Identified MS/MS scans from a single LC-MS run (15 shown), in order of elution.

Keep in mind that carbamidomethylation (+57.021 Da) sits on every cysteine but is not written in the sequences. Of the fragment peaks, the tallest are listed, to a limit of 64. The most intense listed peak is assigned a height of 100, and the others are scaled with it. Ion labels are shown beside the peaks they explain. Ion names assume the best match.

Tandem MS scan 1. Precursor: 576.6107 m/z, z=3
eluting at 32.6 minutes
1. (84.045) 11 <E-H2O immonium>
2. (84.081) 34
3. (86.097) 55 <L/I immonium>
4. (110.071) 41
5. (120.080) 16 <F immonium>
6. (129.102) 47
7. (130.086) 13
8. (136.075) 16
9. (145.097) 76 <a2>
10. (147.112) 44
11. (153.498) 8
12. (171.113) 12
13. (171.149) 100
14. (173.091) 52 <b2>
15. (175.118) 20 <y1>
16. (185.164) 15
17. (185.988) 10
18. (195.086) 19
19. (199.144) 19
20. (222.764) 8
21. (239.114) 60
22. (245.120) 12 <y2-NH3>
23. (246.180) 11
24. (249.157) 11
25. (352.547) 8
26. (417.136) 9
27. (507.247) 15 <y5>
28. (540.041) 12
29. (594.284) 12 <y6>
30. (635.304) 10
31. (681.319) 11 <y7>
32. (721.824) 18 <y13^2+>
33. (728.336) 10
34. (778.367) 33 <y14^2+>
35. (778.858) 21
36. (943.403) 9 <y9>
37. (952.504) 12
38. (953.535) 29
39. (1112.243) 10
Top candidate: TALVERDDFSSGTSSR
Probability correct: 90%

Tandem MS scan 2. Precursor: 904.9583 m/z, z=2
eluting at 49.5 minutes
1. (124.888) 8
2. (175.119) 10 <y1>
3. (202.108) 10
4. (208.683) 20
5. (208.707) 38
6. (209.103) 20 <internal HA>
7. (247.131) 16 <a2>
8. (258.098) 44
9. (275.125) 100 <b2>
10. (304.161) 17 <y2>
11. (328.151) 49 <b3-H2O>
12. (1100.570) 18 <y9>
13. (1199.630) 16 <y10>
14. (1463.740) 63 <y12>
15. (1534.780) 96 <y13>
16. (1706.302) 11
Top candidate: HHATYVNNLNVLEER
Probability correct: 90%

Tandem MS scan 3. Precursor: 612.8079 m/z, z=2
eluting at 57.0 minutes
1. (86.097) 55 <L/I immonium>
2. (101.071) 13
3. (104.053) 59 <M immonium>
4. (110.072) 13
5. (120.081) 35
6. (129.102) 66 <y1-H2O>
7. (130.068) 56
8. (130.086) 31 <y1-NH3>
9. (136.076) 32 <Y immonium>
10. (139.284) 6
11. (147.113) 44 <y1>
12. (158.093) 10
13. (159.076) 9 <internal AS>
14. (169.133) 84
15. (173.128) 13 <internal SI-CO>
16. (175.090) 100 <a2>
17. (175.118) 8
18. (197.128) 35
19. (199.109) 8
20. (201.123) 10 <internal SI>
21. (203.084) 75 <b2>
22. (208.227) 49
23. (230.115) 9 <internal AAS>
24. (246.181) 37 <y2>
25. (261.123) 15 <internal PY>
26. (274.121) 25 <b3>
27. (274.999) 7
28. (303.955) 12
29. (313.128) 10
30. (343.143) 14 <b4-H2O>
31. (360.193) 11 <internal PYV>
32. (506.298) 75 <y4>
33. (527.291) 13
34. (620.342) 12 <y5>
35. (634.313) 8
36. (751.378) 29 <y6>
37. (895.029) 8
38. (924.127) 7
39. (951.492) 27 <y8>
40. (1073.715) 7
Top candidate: MAASIMNPYVK
Probability correct: 99%

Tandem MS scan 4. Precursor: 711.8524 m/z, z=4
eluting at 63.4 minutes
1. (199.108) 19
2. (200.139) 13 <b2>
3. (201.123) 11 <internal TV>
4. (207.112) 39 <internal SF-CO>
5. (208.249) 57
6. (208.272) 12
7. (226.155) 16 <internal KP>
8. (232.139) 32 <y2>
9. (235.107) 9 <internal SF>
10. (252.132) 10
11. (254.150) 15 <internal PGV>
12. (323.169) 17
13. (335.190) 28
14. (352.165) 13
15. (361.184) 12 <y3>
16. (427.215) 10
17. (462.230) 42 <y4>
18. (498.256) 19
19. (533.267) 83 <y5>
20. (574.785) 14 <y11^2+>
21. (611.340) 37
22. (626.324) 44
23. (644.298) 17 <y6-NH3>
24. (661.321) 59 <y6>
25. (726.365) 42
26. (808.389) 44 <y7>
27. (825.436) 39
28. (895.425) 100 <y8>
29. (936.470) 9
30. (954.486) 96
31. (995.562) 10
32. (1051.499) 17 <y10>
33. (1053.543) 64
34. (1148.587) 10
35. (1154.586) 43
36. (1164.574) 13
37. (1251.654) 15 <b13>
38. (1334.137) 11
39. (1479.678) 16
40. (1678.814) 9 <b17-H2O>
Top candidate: AKPATVLTTHSSGWDGSPGVSFQATEGR
Probability correct: 90%

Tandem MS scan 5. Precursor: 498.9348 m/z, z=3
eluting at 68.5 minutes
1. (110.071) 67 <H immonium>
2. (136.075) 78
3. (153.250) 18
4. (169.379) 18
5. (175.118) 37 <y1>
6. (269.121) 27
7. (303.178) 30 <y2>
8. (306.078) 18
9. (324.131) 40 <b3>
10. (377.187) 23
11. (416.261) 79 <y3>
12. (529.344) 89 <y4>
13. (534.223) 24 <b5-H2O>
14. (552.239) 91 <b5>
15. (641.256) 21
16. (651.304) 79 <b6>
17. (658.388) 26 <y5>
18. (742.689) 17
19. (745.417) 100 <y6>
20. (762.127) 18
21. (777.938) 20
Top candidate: EGHVEVVSELLQR
Probability correct: 99%

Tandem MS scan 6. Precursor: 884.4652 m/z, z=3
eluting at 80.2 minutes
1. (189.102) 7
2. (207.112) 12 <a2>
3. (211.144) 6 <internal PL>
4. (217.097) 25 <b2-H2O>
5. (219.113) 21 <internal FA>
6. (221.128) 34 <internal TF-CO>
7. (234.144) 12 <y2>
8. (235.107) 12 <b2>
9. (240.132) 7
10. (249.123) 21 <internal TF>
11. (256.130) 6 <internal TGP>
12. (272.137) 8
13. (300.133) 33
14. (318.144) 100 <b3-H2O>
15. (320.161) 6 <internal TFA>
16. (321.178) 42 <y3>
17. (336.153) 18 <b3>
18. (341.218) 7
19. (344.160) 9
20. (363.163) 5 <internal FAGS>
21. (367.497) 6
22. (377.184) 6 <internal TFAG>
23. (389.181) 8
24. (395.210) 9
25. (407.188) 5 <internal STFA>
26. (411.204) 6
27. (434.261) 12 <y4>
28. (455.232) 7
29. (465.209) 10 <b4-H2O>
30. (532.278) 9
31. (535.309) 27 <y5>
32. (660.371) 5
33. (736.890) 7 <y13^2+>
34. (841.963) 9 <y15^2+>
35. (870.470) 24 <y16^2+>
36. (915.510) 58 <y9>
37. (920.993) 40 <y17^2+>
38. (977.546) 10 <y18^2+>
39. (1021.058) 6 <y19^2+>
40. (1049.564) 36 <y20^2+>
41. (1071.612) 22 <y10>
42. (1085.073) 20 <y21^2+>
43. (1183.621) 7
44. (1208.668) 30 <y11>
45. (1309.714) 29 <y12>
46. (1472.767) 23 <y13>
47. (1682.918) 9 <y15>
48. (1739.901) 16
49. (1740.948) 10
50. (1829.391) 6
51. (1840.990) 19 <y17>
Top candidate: FSTFAGSITGPLYTHRPPSVTISSK
Probability correct: 99%

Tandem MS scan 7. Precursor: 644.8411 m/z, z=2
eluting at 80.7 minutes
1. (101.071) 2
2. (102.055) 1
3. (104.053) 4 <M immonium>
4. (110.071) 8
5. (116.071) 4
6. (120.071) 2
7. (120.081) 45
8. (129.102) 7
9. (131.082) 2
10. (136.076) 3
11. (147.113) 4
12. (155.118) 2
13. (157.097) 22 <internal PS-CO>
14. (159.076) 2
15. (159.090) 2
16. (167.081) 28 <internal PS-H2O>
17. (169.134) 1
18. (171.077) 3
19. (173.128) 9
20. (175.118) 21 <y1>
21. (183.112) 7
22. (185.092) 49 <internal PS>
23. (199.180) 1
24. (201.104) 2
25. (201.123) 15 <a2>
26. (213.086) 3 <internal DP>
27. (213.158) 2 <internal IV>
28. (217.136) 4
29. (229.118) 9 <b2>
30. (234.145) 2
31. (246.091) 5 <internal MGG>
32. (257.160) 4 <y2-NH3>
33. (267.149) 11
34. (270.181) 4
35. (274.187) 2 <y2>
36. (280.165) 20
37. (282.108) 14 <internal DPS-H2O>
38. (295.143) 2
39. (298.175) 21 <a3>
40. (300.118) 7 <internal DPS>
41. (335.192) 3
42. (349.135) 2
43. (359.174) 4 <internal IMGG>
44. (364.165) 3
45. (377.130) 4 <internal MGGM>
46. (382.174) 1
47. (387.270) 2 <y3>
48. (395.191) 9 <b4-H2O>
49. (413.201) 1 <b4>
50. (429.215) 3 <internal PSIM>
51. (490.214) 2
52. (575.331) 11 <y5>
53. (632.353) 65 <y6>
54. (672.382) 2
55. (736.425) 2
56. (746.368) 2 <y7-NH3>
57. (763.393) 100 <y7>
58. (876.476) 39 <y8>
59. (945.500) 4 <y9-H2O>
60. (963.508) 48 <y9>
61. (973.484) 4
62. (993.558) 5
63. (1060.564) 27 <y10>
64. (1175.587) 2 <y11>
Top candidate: IDPSIMGGMIVR
Probability correct: 99%

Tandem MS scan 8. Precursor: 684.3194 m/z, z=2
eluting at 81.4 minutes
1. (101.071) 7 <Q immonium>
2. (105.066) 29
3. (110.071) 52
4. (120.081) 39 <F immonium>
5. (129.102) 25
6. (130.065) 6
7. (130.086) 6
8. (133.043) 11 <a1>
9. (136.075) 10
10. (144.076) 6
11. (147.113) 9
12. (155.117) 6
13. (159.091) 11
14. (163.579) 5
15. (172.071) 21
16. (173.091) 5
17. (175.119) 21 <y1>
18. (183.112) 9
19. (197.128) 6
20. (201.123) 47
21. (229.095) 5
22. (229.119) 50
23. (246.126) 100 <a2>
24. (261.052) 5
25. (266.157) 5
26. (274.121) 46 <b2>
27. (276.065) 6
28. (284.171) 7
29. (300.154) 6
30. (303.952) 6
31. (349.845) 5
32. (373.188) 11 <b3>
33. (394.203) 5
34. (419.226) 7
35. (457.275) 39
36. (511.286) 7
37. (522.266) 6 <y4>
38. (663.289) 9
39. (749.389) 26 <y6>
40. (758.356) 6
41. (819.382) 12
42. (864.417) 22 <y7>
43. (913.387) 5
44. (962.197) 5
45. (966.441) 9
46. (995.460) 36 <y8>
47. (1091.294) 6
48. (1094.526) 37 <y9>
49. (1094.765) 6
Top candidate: CLVMDVQAFER
Probability correct: 99%

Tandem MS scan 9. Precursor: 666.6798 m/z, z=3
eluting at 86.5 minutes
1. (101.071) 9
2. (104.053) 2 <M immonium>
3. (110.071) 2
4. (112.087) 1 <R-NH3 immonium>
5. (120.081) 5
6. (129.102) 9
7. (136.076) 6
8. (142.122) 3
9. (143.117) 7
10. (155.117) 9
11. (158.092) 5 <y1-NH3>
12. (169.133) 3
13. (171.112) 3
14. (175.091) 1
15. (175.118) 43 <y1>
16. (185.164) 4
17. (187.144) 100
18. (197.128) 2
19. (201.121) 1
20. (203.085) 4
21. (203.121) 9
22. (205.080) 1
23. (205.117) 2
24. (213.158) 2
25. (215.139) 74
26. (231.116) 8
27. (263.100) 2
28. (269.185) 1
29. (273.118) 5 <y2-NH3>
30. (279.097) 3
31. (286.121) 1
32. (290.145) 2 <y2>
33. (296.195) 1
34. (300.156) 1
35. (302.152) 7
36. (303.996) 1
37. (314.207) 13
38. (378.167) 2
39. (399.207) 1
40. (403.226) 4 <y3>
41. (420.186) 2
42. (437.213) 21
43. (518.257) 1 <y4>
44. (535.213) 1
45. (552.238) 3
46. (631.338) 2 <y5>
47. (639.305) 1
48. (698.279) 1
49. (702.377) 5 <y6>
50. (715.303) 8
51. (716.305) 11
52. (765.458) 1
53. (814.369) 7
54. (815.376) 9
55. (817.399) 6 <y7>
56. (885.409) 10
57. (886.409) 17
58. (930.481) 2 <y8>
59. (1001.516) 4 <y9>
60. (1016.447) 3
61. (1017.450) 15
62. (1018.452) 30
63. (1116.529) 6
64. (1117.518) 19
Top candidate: MKPVGGVNDVALDALDLDR
Probability correct: 90%
Probable second peptide in the scan: TLVMAVYDFDR (2+, m/z 665.33): b2 at 215.139, b3 at 314.207, y3 at 437.213, y4 at 552.238, y5 at 715.303, y6 at 814.369, y7 at 885.409, y8 at 1016.447

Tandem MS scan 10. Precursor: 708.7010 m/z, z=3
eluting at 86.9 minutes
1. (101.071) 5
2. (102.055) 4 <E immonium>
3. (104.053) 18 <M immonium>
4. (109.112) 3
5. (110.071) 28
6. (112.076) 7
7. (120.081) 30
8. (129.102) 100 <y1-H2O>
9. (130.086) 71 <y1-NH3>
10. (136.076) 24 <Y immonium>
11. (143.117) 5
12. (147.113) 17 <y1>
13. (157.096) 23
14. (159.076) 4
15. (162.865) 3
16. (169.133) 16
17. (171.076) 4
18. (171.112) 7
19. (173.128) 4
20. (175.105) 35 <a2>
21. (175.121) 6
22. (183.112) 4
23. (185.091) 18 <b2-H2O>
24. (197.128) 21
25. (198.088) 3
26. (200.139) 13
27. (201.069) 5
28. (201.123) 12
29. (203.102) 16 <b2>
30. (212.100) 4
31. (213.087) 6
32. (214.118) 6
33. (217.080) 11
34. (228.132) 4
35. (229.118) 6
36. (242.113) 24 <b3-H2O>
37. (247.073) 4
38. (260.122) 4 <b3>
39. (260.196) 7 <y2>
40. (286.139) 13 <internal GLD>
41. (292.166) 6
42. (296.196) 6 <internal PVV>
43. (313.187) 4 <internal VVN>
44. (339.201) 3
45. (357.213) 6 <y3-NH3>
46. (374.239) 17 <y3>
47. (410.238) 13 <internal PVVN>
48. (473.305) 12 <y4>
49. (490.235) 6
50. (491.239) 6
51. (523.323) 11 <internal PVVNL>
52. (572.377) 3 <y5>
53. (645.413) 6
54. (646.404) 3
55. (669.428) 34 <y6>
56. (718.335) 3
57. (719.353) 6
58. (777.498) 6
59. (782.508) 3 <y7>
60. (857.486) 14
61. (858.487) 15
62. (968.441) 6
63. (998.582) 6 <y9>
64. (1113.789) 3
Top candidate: TTGLDMSEYKSEIPVVNLK
Probability correct: 99%

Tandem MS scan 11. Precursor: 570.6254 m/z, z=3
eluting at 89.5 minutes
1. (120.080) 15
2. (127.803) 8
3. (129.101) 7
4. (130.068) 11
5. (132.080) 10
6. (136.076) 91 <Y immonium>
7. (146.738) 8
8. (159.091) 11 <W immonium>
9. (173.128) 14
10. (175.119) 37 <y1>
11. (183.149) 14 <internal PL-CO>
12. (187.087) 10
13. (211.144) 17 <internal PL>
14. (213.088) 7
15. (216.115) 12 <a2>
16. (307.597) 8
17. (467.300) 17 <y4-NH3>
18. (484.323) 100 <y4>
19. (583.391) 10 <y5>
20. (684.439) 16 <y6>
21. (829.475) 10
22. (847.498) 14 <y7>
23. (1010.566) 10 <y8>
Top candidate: GWDQNVYYTVPLVR
Probability correct: 90%

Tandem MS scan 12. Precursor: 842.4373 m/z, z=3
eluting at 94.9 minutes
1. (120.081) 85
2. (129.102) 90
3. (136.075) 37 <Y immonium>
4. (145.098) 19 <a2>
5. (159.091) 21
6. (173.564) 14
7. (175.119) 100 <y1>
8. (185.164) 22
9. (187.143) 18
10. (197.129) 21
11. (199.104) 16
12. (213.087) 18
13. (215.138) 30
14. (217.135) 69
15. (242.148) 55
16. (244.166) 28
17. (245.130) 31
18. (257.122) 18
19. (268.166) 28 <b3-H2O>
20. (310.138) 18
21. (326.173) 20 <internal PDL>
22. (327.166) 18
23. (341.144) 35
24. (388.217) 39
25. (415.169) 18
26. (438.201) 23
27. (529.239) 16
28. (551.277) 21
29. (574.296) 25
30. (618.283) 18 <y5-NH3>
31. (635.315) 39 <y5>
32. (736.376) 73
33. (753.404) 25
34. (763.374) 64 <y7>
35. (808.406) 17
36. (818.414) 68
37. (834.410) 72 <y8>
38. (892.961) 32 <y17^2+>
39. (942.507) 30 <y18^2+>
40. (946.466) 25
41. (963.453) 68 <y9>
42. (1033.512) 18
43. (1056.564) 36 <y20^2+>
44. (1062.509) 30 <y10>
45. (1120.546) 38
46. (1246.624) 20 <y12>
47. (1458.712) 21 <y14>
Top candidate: ATLQEVVGLRPDLAVEAGAPYAER
Probability correct: 90%

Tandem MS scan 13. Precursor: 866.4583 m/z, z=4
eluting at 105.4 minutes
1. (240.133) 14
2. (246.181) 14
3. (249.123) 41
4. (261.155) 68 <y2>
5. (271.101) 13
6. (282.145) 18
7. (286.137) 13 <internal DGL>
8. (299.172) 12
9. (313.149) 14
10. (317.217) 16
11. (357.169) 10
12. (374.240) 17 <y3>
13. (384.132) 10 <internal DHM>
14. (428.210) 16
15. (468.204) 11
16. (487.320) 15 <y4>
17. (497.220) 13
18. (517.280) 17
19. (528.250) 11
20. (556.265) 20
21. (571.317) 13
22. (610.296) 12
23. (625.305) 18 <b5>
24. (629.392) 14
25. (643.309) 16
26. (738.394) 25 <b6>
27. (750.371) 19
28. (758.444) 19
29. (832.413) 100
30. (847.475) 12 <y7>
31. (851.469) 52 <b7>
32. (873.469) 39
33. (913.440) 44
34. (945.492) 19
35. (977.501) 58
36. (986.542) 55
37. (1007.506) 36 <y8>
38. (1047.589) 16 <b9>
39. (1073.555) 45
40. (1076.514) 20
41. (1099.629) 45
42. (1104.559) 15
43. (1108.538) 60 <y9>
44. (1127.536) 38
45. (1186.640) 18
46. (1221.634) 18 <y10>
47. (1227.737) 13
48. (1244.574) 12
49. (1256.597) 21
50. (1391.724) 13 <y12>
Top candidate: LKDHMLIPVSHSELEKVDGLLTCCSILINK
Probability correct: 90%

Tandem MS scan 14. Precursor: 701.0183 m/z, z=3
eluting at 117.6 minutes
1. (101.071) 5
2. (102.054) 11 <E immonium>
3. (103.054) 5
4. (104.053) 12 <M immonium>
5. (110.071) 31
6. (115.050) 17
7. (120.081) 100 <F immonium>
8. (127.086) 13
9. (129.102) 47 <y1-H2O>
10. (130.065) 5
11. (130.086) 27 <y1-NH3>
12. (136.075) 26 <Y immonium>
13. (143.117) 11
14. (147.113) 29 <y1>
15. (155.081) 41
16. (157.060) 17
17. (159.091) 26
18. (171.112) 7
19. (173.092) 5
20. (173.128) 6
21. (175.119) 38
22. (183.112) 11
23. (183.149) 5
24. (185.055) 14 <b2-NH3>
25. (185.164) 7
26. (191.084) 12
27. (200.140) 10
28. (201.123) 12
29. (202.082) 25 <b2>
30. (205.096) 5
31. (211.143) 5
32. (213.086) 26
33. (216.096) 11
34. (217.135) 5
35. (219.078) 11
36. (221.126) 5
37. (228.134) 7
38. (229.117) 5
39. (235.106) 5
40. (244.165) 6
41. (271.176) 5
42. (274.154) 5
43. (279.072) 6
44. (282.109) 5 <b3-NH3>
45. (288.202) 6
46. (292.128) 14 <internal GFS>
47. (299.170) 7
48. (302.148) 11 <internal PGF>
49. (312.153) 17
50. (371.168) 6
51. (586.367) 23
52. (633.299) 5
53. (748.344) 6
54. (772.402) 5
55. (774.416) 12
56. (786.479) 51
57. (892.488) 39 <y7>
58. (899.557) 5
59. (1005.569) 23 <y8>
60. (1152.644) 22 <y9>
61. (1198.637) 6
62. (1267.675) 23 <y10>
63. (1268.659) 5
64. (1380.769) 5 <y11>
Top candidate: SNPGFSMLDFLSERPYIK
Probability correct: 90%

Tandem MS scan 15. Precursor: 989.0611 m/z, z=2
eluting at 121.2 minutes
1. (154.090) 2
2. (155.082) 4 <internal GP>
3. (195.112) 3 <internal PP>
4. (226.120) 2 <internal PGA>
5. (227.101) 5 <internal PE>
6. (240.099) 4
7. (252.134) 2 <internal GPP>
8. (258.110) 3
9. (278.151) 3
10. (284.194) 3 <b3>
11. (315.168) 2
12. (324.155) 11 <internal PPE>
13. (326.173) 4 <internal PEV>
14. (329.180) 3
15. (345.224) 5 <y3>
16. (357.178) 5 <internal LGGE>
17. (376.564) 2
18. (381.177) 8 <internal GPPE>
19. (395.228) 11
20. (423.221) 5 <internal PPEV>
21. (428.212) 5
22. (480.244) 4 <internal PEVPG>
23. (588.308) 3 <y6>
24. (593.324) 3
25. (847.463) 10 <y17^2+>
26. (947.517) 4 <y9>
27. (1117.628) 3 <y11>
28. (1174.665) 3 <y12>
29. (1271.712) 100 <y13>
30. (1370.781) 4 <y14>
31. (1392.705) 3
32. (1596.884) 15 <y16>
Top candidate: LLGPPEVPGAVFVLGGEGLR
Probability correct: 90%

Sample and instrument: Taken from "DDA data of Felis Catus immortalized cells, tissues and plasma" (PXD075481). The origin of the sample is Felis catus. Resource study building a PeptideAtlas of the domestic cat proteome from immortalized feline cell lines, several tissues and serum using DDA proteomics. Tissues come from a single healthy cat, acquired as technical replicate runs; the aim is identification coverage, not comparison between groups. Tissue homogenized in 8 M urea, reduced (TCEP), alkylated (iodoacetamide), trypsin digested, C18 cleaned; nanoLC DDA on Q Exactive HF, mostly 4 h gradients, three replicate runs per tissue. Recorded for this sample: material: brain tissue; health: healthy. Peptides were produced with trypsin as the protease. MS/MS on Q Exactive HF, fragmentation by HCD.